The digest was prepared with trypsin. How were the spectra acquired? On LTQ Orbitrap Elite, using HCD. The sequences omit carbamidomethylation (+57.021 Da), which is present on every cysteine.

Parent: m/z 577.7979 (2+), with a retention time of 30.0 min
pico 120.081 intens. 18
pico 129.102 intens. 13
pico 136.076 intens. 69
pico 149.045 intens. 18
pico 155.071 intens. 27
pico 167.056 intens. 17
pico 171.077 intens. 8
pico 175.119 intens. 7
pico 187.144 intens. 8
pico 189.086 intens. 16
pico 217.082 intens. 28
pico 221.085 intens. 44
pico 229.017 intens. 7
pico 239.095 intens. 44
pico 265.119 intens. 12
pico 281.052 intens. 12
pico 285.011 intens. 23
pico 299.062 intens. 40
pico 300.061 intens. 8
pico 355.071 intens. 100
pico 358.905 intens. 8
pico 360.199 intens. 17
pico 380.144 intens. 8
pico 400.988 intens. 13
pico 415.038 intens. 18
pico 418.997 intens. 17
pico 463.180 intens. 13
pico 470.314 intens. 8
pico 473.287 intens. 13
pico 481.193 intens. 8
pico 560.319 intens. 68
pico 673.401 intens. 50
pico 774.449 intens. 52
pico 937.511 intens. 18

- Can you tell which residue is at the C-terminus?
  R, arginine.

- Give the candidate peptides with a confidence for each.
  ESHAGLSLGQR
Probability correct: 90%
Competing matches: n/a

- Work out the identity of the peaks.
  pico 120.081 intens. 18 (?)
pico 129.102 intens. 13 (?)
pico 136.076 intens. 69 (?)
pico 149.045 intens. 18 (?)
pico 155.071 intens. 27 (?)
pico 167.056 intens. 17 (?)
pico 171.077 intens. 8 (?)
pico 175.119 intens. 7 (y1)
pico 187.144 intens. 8 (?)
pico 189.086 intens. 16 (a2)
pico 217.082 intens. 28 (b2)
pico 221.085 intens. 44 (?)
pico 229.017 intens. 7 (?)
pico 239.095 intens. 44 (?)
pico 265.119 intens. 12 (?)
pico 281.052 intens. 12 (?)
pico 285.011 intens. 23 (?)
pico 299.062 intens. 40 (?)
pico 300.061 intens. 8 (?)
pico 355.071 intens. 100 (?)
pico 358.905 intens. 8 (?)
pico 360.199 intens. 17 (y3)
pico 380.144 intens. 8 (?)
pico 400.988 intens. 13 (?)
pico 415.038 intens. 18 (?)
pico 418.997 intens. 17 (?)
pico 463.180 intens. 13 (?)
pico 470.314 intens. 8 (?)
pico 473.287 intens. 13 (y4)
pico 481.193 intens. 8 (?)
pico 560.319 intens. 68 (y5)
pico 673.401 intens. 50 (y6)
pico 774.449 intens. 52 (?)
pico 937.511 intens. 18 (?)
Probable second peptide in the scan: TDYTLSIANR/2 at m/z 577.30, with 380.14 (b3); 481.19 (b4); 774.45 (y7); 937.51 (y8)